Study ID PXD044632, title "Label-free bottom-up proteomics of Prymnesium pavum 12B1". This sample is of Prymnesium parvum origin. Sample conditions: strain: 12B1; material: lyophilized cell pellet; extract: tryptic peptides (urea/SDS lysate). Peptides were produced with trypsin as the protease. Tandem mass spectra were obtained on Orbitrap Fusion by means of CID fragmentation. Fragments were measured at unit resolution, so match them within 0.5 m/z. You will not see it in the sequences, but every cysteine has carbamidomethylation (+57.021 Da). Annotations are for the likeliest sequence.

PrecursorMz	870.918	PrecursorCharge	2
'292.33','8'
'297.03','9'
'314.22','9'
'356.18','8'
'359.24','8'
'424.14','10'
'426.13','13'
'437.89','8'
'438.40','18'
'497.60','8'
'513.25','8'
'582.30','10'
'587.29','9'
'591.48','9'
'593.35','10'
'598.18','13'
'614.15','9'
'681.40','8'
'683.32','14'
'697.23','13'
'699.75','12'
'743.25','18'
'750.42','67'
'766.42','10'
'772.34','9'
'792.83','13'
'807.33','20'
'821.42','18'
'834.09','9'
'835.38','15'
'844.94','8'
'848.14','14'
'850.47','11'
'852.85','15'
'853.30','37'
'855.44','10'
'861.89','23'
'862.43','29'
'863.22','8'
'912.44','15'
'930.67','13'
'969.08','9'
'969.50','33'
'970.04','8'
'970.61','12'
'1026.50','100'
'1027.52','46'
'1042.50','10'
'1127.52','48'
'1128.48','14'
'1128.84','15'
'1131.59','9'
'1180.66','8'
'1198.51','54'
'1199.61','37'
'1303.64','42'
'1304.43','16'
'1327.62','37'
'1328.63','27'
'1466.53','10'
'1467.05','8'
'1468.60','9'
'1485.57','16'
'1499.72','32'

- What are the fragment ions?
  y10+ 1026.50
y6-H2O+ 750.42
y12+ 1198.51
y11+ 1127.52
y10+ 13C 1027.52
b15+ 1303.64
y12+ 13C 1199.61
y13+ 1327.62
y9+ 969.50
y13+ 13C 1328.63
p-H2O++ 861.89
y17++ 821.42
y3+ 438.40
y15+ 1485.57
y8+ 912.44
y11+ 13C 1128.48
y16++ 792.83
y14++ 699.75
y7+ 855.44
b13-H2O+ 1042.50
b16+ 1466.53
b9+ 772.34
y12-H2O+ 1180.66
y5+ 681.40

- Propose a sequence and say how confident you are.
  VGVSAEATGGGSSNEYKK (0.99)

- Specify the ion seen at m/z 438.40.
  m/z 438.40, ion y3+, the last 3 residues (YKK), charge 1+.

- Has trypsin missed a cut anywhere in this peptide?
  missed=1; after K17.

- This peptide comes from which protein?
  cGMP-dependent protein kinase (AB1Y20_009319, A0AB34K408), residues 58 to 75.

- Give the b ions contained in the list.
  b9, b15 and b16.